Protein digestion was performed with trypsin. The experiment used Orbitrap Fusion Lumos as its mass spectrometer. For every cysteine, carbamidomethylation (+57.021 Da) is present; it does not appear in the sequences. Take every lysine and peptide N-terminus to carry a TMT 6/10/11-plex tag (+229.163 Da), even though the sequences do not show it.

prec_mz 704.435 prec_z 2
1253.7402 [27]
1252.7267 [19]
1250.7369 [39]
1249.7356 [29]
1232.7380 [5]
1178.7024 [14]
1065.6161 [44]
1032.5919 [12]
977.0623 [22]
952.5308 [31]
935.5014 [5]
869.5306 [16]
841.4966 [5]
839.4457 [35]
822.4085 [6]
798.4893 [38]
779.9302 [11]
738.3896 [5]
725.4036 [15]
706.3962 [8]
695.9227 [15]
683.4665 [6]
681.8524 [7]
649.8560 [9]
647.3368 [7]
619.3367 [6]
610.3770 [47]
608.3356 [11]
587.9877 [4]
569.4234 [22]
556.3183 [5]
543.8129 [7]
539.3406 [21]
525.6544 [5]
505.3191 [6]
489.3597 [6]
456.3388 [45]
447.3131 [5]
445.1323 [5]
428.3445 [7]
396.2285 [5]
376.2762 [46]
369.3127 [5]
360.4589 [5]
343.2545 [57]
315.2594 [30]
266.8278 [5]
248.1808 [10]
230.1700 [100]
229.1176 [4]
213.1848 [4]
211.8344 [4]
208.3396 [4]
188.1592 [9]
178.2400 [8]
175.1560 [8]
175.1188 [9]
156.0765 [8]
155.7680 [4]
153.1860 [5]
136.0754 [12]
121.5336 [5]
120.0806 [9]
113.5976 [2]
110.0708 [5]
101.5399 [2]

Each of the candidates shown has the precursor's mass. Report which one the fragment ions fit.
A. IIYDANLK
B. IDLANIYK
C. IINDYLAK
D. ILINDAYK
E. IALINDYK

D: ILINDAYK. Number of matched b and y ions: 7 for A, 6 for B, 7 for C, 14 for D and 6 for E.

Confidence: 99%
Matched peaks:
ion	m/z
imm. Y	136.0754
intact tag	230.1700
a1+	315.2594
b1+	343.2545
y1+	376.2762
a2+	428.3445
b2+	456.3388
y2+	539.3406
b3+	569.4234
y3+	610.3770
b4+	683.4665
prec-NH3++	695.9227
y4+	725.4036
b5+	798.4893
y5+	839.4457
b6+	869.5306
y6-NH3+	935.5014
y6+	952.5308
b7+	1032.5919
y7+	1065.6161